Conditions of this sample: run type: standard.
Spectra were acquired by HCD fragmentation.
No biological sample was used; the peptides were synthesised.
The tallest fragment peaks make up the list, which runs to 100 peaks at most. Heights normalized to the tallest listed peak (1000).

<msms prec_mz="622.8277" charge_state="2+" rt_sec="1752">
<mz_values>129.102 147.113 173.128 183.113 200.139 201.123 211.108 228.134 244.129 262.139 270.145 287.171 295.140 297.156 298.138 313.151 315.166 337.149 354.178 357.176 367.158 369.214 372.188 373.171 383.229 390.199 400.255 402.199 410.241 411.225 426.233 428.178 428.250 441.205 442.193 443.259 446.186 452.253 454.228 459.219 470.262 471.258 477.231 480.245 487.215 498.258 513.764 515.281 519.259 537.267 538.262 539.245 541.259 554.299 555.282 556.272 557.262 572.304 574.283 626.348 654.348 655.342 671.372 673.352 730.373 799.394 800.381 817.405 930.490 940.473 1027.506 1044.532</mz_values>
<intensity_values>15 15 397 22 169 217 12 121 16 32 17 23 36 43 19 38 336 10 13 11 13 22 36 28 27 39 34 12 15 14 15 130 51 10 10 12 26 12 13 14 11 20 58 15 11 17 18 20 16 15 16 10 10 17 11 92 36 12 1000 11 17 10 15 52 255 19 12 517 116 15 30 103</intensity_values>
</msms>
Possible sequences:
* SLNLSGVPSQDK (confidence 99%)
Mods: none
Elemental formula: C52H89N15O20
Calculated monoisotopic mass: 1243.6408 Da
Precursor error: +0.0 ppm
Explained intensity: 92%
Measured neutral mass: 1243.641 Da
Order taken from the database: S1-L2
Identified fragments:
y1-H2O 129.102
y1 147.113
a2 173.128
b2-H2O 183.113
internal LN-CO 200.139
b2 201.123
internal LN 228.134
y2-H2O 244.129
y2 262.139
a3 287.171
internal PSQ-H2O 295.140
b3-H2O 297.156
b3-NH3 298.138
internal PSQ 313.151
b3 315.166
y7-NH3++ 357.176
y3-H2O 372.188
y3-NH3 373.171
y3 390.199
a4 400.255
b4-H2O 410.241
b4-NH3 411.225
internal PSQD 428.178
b4 428.250
y4-H2O 459.219
y4 477.231
b5-NH3 498.258
y10-H2O++ 513.764
b5 515.281
b6-H2O 554.299
b6-NH3 555.282
y5-H2O 556.272
y5-NH3 557.262
b6 572.304
y5 574.283
b7-NH3 654.348
y6-H2O 655.342
b7 671.372
y6 673.352
y7 730.373
y8-H2O 799.394
y8-NH3 800.381
y8 817.405
y9 930.490
y10-NH3 1027.506
y10 1044.532